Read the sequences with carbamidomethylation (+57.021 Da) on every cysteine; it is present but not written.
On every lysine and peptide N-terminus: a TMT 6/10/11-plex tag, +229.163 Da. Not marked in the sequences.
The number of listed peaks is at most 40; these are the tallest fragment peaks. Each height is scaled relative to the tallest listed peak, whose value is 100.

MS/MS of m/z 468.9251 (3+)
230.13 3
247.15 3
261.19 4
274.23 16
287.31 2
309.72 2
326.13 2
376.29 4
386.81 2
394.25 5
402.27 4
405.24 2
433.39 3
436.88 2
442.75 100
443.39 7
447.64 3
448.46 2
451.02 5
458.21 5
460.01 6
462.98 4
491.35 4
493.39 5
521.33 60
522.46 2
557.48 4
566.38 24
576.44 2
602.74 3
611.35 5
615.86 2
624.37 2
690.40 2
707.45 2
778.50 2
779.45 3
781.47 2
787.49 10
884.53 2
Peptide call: GPHPPWTEVR - 0.99
Modified residues: only the fixed ones; Elemental formula: C62[13C]4H98N17[15N]O16; Calculated monoisotopic mass: 1403.7513 Da; Error: +1.6 ppm; Matched intensity: 70%; Cleavages seen: 4 of 9; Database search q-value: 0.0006; From protein: Protein FAM193B (FAM193B, Q96PV7); Location: 642-651
Fragment ions: 274.23 = y2, 690.40 = y5, 787.49 = y6, 394.25 = y6++, 884.53 = y7, 442.75 = y7++, 521.33 = b3, 261.19 = b3++, 566.38 = b8++, 522.46 = b3 13C

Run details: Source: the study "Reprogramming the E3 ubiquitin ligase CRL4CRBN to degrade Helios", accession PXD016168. The sample originates from Homo sapiens. The sample: run type: fraction series; strain: Jurkat; material: cells; health: T-cell acute lymphoblastic leukemia cell line; time: 4 hours; tmt channels: vehicle (DMSO) x3, ALV1 1 µM, ALV2 1 µM; fraction: 12. Digestion: trypsin. Instrument and fragmentation method: Orbitrap Fusion Lumos, CID. MS2 resolution: low (0.5 m/z tolerance).